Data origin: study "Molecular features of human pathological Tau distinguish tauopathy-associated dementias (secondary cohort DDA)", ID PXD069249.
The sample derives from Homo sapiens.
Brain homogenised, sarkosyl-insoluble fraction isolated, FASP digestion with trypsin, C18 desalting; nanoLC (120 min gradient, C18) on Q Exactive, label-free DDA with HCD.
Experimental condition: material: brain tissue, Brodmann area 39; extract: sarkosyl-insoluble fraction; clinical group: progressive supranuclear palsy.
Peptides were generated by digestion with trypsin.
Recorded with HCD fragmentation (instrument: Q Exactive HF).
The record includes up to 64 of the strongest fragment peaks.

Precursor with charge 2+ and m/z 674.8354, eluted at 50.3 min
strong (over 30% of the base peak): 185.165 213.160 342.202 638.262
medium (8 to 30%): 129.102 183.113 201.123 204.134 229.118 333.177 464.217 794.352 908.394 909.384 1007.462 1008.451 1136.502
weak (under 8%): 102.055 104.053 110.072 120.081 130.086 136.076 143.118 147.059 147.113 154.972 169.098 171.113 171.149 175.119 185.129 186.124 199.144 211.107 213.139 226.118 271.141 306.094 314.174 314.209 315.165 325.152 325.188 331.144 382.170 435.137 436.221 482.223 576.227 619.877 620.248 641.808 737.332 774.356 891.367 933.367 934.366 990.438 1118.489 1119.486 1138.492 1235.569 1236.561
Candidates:
1) IVEVNGVC(+71.04)MEGK (confidence 90%)
Modified residues: propionamide on C8; Elemental formula: C56H97N15O19S2; Calculated mass: 1347.6527 Da; Precursor error: +2.7 ppm; Intensity explained: 78%; Bond coverage: 11 of 11; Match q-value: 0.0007; From protein: Na(+)/H(+) exchange regulatory cofactor NHE-RF1 (NHERF1, O14745); Protein positions: 199-210; Taxon: Homo sapiens; Order not fixed by the main ion series: none
Annotation: {"y1+": 147.113, "y2+": 204.134, "y3+": 333.177, "y4+": 464.217, "y5+": 638.262, "y6+": 737.332, "y7+": 794.352, "y8+": 908.394, "y9+": 1007.462, "y10+": 1136.502, "y11+": 1235.569, "b2+": 213.160, "b3+": 342.202, "y1-H2O+": 129.102, "y1-NH3+": 130.086, "y2-H2O+": 186.124, "y3-H2O+": 315.165, "y5-H2O+": 620.248, "y8-NH3+": 891.367, "y9-NH3+": 990.438, "y10-H2O+": 1118.489, "y10-NH3+": 1119.486, "a2+": 185.165, "a3+": 314.209, "int. VE-CO": 201.123, "int. VE-H2O": 211.107, "int. VE": 229.118, "int. VNG": 271.141, "int. C(+71.04)M": 306.094, "int. GVC(+71.04)": 331.144, "int. C(+71.04)ME": 435.137, "imm(E)": 102.055, "imm(M)": 104.053}